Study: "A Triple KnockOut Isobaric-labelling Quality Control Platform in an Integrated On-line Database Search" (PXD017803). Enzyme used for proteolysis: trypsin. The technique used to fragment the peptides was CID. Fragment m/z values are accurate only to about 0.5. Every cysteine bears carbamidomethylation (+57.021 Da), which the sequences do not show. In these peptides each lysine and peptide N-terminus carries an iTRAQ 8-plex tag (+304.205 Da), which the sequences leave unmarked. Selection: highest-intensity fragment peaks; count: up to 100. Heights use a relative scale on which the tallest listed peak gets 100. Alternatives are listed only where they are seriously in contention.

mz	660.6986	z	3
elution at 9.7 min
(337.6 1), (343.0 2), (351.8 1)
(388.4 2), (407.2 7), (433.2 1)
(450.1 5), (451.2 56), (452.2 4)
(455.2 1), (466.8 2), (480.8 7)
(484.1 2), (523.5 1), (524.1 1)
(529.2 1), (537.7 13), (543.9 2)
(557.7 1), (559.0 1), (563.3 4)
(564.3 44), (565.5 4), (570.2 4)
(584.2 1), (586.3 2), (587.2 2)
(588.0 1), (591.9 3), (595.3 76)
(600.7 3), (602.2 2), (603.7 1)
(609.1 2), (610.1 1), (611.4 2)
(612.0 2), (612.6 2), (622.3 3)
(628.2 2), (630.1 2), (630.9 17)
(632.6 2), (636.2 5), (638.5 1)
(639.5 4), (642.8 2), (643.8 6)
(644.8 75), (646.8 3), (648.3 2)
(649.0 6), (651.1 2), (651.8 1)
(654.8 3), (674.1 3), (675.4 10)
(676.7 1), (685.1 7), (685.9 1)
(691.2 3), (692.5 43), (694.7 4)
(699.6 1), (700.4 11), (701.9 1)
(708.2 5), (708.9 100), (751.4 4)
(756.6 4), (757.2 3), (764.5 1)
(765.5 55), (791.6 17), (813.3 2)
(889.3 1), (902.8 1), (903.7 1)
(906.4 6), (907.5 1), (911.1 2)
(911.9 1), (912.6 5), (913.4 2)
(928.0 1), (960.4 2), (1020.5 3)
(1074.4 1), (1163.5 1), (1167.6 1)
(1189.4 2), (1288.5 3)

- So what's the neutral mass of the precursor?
  By the relation M = (m/z − 1.00728) × 3, M is 1979.074 Da.

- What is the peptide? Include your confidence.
  QHDQFNDVQIK
P(correct): 99%

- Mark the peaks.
    708.9 b9++
  595.3 b7++
  644.8 b8++
  451.2 y1
  765.5 b10++
  564.3 y2
  692.5 y3
  791.6 y4
  537.7 b6++
  675.4 y3-NH3
  407.2 b4++
  480.8 b5++
  685.1 b3
  906.4 y5
  452.2 y1 M+1
  565.5 y2 M+1
  570.2 b2
  1020.5 y6
  654.8 parent-H2O+++
  1288.5 b8
  907.5 y5 M+1

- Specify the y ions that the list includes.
  y1, y2, y3, y4, y5 and y6.

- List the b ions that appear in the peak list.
  b2, b3, b4, b5, b6, b7, b8, b9 and b10.